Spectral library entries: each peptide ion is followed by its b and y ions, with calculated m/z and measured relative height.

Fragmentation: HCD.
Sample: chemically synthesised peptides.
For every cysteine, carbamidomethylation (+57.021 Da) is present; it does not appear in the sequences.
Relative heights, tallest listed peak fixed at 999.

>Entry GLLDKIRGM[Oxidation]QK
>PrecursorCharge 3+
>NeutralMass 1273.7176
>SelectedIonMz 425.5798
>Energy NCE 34
147.1128 219 "y1", 171.1128 254 "b2", 275.1714 41 "y2", 284.1969 19 "b3", 374.7104 64 "y6^2+", 398.7556 42 "b7^2+", 438.7578 420 "y7^2+", 479.2282 64 "y4",
496.2713 647 "y8^2+", 552.8134 999 "y9^2+", 609.3553 21 "y10^2+", 635.3293 61 "y5", 748.4134 136 "y6", 876.5084 49 "y7", 991.5353 49 "y8"

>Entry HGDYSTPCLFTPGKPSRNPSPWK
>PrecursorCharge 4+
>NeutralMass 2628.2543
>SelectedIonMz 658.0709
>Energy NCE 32
147.1128 121 "y1", 195.0876 56 "b2", 430.2449 153 "y3", 450.9141 146 "y12^3+", 473.1779 91 "b4", 560.2100 93 "b5", 627.3411 117 "y11^2+", 657.0086 318 "y17^3+",
661.2576 365 "b6", 675.8675 999 "y12^2+", 726.3913 385 "y13^2+", 799.9255 369 "y14^2+", 856.4676 292 "y15^2+", 918.3411 180 "b8", 936.4829 213 "y16^2+", 985.0093 150 "y17^2+",
1031.4250 127 "b9", 1068.5585 263 "y9", 1350.7277 56 "y12"

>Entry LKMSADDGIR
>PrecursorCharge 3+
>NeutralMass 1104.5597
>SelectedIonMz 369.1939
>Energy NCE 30
175.1190 999 "y1", 230.6293 17 "y4^2+", 230.6330 17 "b4^2+", 242.1863 61 "b2", 288.1428 25 "y5^2+", 288.2030 383 "y2", 345.2245 824 "y3", 460.2514 462 "y4",
460.2588 462 "b4", 531.2960 59 "b5", 575.2784 230 "y5", 646.3155 80 "y6", 646.3229 80 "b6", 733.3475 184 "y7", 864.3880 72 "y8"

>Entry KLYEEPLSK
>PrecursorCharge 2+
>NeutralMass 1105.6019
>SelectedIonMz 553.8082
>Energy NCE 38
147.1128 161 "y1", 234.1448 577 "y2", 242.1863 77 "b2", 332.1711 4 "b5^2+", 347.2289 94 "y3", 405.2496 41 "b3", 433.2187 2 "y7^2+", 444.2816 999 "y4",
534.2922 35 "b4", 573.3243 109 "y5", 663.3348 172 "b5", 702.3668 85 "y6", 760.3876 26 "b6", 865.4302 247 "y7", 873.4716 25 "b7", 960.5037 13 "b8",
978.5142 109 "y8"

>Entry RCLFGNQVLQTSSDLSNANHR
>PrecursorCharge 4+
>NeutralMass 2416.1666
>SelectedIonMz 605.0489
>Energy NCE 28
175.1190 75 "y1", 289.1494 21 "b4^2+", 312.1779 43 "y2", 317.1390 13 "b2", 317.6601 17 "b5^2+", 349.6701 19 "y6^2+", 374.6816 192 "b6^2+", 406.2121 55 "y7^2+",
426.2208 65 "y3", 430.2231 210 "b3", 438.7109 474 "b7^2+", 463.7256 25 "y8^2+", 481.5709 43 "y13^3+", 488.2451 140 "b8^2+", 497.2579 72 "y4", 507.2416 72 "y9^2+",
544.7871 26 "b9^2+", 550.7576 185 "y10^2+", 577.2915 379 "b4", 601.2814 553 "y11^2+", 611.3008 107 "y5", 634.3130 196 "b5", 659.3403 63 "b11^2+", 665.3107 406 "y12^2+",
698.3329 253 "y6", 721.8528 999 "y13^2+", 748.3559 209 "b6", 748.3589 209 "b20^3+", 771.3870 189 "y14^2+", 811.4169 110 "y7", 835.4163 34 "y15^2+", 876.4145 520 "b7",
926.4438 65 "y8", 975.4829 230 "b8", 996.4838 22 "b18^2+", 1013.4759 106 "y9", 1088.5670 40 "b9", 1100.5079 114 "y10", 1201.5557 148 "y11"

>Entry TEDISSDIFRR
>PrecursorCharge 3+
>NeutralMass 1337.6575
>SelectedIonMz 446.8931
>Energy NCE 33
175.1190 166 "y1", 231.0975 170 "b2", 239.6479 7 "y3^2+", 296.1899 350 "y4^2+", 331.2201 7 "y2", 346.1245 83 "b3", 353.7034 25 "y5^2+", 397.2194 79 "y6^2+",
440.7354 394 "y7^2+", 478.2885 21 "y3", 497.2774 627 "y8^2+", 554.7909 999 "y9^2+", 591.3726 33 "y4", 619.3122 280 "y10^2+", 793.4315 16 "y6", 880.4636 34 "y7"

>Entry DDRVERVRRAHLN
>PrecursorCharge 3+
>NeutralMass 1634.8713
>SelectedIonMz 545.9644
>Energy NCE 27
133.0608 489 "y1", 383.2037 204 "y3", 387.1623 173 "b3", 511.3099 999 "y8^2+", 615.2733 238 "b5", 625.3654 197 "y10^2+"

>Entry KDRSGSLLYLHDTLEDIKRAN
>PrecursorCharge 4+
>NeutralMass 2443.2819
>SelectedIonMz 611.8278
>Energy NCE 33
133.0608 121 "y1", 204.0979 17 "y2", 244.1292 29 "b2", 244.6506 52 "y4^2+", 272.6455 5 "b5^2+", 301.1927 999 "y5^2+", 316.1616 44 "b6^2+", 358.7061 403 "y6^2+",
360.1990 162 "y3", 372.7036 227 "b7^2+", 400.2303 34 "b3", 423.2274 39 "y7^2+", 424.2349 27 "b11^3+", 429.2456 333 "b8^2+", 437.8932 226 "y11^3+", 462.5772 102 "b12^3+",
475.5879 103 "y12^3+", 479.7694 30 "y8^2+", 487.2623 19 "b4", 488.2939 344 "y4", 496.2598 118 "b13^3+", 510.7773 190 "b9^2+", 529.9424 89 "y13^3+", 530.2933 124 "y9^2+",
533.9545 9 "b14^3+", 544.2838 24 "b5", 567.3193 83 "b10^2+", 567.6370 39 "y14^3+", 576.9687 15 "b15^3+", 587.8068 182 "y10^2+", 601.3780 106 "y5", 615.3110 39 "b16^3+",
631.3158 42 "b6", 635.8488 63 "b11^2+", 656.3362 516 "y11^2+", 682.3602 18 "y18^3+", 693.3622 83 "b12^2+", 712.8782 178 "y12^2+", 716.4050 168 "y6", 734.3940 18 "y19^3+",
743.8860 70 "b13^2+", 744.3999 201 "b7", 772.7363 15 "y20^3+", 794.4099 159 "y13^2+", 800.4281 46 "b14^2+", 845.4476 87 "y7", 850.9520 31 "y14^2+", 857.4839 122 "b8",
864.9494 41 "b15^2+", 922.4629 166 "b16^2+", 958.5316 34 "y8", 1020.5472 73 "b9", 1059.5793 40 "y9", 1133.6313 55 "b10", 1158.6007 8 "y20^2+", 1174.6062 40 "y10"

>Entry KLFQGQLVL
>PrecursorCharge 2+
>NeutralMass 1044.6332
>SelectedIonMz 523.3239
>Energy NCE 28
132.1019 241 "y1", 231.1703 150 "y2", 242.1863 24 "b2", 344.2544 9 "y3", 351.7003 135 "b6^2+", 389.2547 23 "b3", 408.2423 96 "b7^2+", 457.7766 12 "b8^2+",
517.3133 32 "b4", 657.3930 7 "y6", 702.3933 482 "b6", 815.4774 999 "b7", 914.5458 296 "b8"

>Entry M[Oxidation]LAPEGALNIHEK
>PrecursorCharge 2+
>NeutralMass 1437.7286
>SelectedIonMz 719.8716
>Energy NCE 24
147.1128 8 "y1", 261.1267 612 "b2", 276.1554 23 "y2", 332.1638 717 "b3", 413.2143 48 "y3", 505.7669 5 "y9^2+", 526.2984 16 "y4", 554.2933 213 "y10^2+",
558.2592 16 "b5", 582.2975 6 "b11^2+", 589.8118 207 "y11^2+", 615.2807 5 "b6", 640.3413 31 "y5", 646.3539 4 "y12^2+", 646.8188 4 "b12^2+", 686.3178 12 "b7",
753.4254 32 "y6", 799.4019 10 "b8", 824.4625 19 "y7", 881.4839 70 "y8", 913.4448 8 "b9", 1010.5266 25 "y9", 1026.5288 15 "b10", 1107.5793 999 "y10",
1163.5878 12 "b11", 1178.6165 125 "y11", 1291.7004 8 "y12", 1292.6304 5 "b12"

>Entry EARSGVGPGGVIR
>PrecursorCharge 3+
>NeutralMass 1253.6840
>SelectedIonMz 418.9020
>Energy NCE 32
175.1190 98 "y1", 194.1394 1 "y3^2+", 201.0870 1 "b2", 222.6501 2 "y4^2+", 251.1244 2 "b5^2+", 251.1608 1 "y5^2+", 288.2030 67 "y2", 299.6872 458 "y6^2+",
328.1979 46 "y7^2+", 329.1694 2 "b7^2+", 357.1881 21 "b3", 377.6957 2 "b8^2+", 387.2714 42 "y3", 434.7172 2 "b10^2+", 444.2929 209 "y4", 501.2416 131 "b5",
501.3144 999 "y5", 527.8094 18 "y11^2+", 563.3280 27 "y12^2+", 598.3671 210 "y6", 600.3100 150 "b6", 655.3886 127 "y7", 657.3315 361 "b7", 811.4057 2 "b9",
868.4272 6 "b10"

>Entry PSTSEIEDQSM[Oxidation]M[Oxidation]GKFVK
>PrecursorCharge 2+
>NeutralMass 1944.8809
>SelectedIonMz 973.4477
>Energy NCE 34
147.1128 256 "y1", 185.0921 463 "b2", 246.1812 234 "y2", 286.1397 384 "b3", 373.1718 258 "b4", 393.2496 527 "y3", 502.2144 999 "b5", 578.3661 275 "y5",
615.2985 294 "b6", 666.3021 167 "y11^2+", 725.4014 192 "y6", 744.3410 231 "b7", 859.3680 180 "b8", 1087.5275 198 "y9", 1331.5970 332 "y11", 1444.6810 268 "y12"

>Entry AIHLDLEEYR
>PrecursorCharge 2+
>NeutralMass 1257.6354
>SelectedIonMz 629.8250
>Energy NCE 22
175.1190 16 "y1", 185.1284 19 "b2", 322.1874 232 "b3", 338.1823 97 "y2", 435.2714 109 "b4", 467.2249 27 "y3", 537.7643 999 "y8^2+", 550.2984 52 "b5",
594.3064 48 "y9^2+", 596.2675 37 "y4", 663.3824 32 "b6", 709.3515 58 "y5", 792.4250 22 "b7", 824.3785 179 "y6", 921.4677 58 "b8", 937.4625 197 "y7",
1074.5215 50 "y8", 1084.5310 10 "b9"